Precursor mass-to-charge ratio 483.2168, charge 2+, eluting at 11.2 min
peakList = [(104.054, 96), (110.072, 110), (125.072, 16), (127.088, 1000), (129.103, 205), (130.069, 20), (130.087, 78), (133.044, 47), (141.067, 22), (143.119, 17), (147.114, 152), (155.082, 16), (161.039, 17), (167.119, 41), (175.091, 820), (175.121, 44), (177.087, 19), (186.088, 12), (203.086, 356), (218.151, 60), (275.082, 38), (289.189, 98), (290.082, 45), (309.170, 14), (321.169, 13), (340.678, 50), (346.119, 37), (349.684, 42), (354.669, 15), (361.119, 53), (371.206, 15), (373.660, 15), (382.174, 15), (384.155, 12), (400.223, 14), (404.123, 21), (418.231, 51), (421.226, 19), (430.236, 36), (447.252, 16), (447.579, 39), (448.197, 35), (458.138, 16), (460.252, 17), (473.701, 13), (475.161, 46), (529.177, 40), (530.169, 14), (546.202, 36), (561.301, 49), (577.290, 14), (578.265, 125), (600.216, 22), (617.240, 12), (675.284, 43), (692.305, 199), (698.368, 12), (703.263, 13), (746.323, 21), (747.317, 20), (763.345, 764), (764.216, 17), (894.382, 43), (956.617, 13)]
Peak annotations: {"147.114": "y1", "218.151": "y2", "289.189": "y3", "418.231": "y4", "578.265": "y5", "692.305": "y6", "763.345": "y7", "382.174": "y7^2", "894.382": "y8", "203.086": "b2", "129.103": "y1-H2O", "130.087": "y1-NH3", "400.223": "y4-H2O", "675.284": "y6-NH3", "746.323": "y7-NH3", "373.660": "y7-NH3^2", "175.091": "a2", "186.088": "AN internal", "275.082": "NC(+57.02) internal", "290.082": "C(+57.02)Q(+0.98) internal", "346.119": "ANC(+57.02) internal", "361.119": "C(+57.02)Q(+0.98)A internal", "404.123": "NC(+57.02)Q(+0.98) internal", "475.161": "ANC(+57.02)Q(+0.98) internal", "104.054": "M immonium", "133.044": "C(cam) immonium"}
Rank 1: AMANC(+57.02)Q(+0.98)AAK
Match probability: 99%
Also possible: none in contention
Modifications: carbamidomethylation on C5 and deamidation on Q6; Calculated monoisotopic mass: 964.4106 Da; Precursor mass error: +8.7 ppm; Explained intensity: 64%; Neutral mass: 964.419 Da; Order taken from the database: none

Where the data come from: The sample under study is from Homo sapiens. Conditions of this sample: method: Q Exactive, LC-MS/MS. Digestion of the proteins employed trypsin. Dissociation method: HCD.